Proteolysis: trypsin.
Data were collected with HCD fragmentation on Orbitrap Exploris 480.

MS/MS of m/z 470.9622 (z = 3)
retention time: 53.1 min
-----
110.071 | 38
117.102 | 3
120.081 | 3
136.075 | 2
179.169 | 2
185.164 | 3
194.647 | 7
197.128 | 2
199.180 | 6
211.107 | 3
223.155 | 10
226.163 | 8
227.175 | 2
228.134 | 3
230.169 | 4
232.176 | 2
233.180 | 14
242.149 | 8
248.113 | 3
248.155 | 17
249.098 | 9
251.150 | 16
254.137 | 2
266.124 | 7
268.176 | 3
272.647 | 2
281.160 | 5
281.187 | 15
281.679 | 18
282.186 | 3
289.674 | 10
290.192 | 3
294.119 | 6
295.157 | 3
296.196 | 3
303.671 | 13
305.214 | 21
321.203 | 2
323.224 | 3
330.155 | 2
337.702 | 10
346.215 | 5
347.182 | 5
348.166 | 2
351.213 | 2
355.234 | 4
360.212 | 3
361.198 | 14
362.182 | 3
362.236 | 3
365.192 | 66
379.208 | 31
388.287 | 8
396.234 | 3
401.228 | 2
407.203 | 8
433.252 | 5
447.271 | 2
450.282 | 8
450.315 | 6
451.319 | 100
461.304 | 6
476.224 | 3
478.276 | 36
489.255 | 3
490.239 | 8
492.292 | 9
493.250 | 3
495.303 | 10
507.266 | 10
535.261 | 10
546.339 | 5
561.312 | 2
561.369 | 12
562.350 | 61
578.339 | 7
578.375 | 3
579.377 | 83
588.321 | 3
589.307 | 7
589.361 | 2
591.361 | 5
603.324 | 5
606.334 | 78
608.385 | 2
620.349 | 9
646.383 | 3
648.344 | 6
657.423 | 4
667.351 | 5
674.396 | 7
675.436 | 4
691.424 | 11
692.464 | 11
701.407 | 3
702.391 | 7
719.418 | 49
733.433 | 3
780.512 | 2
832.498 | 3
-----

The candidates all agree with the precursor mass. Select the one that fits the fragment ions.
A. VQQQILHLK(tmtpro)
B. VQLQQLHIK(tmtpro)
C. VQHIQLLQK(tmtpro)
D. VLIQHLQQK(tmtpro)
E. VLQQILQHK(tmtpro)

C: VQHIQLLQK(tmtpro). Matched ions (b and y): 3 for A, 3 for B, 13 for C, 6 for D and 2 for E.

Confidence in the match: 0.99
Fragment annotation: 110.071: imm. H, 199.180: int LL-CO, 211.107: b2-NH3, 223.155: int HI-CO, 226.163: y1(2+), 227.175: int LL, 228.134: b2, 242.149: int IQ, 251.150: int HI, 266.124: int QH, 281.679: y2-NH3(2+), 290.192: y2(2+), 295.157: b5-NH3(2+), 303.671: b5(2+), 305.214: tag ion, 347.182: b3-H2O, 348.166: b3-NH3, 355.234: int IQL, 360.212: b6(2+), 365.192: b3, 379.208: int QHI, 450.282: a4, 451.319: y1, 478.276: b4, 492.292: int HIQL, 507.266: int QHIQ, 561.369: y2-H2O, 562.350: y2-NH3, 578.339: a5, 579.377: y2, 588.321: b5-H2O, 589.307: b5-NH3, 606.334: b5, 675.436: y3-NH3, 691.424: a6, 692.464: y3, 701.407: b6-H2O, 702.391: b6-NH3, 719.418: b6, 832.498: b7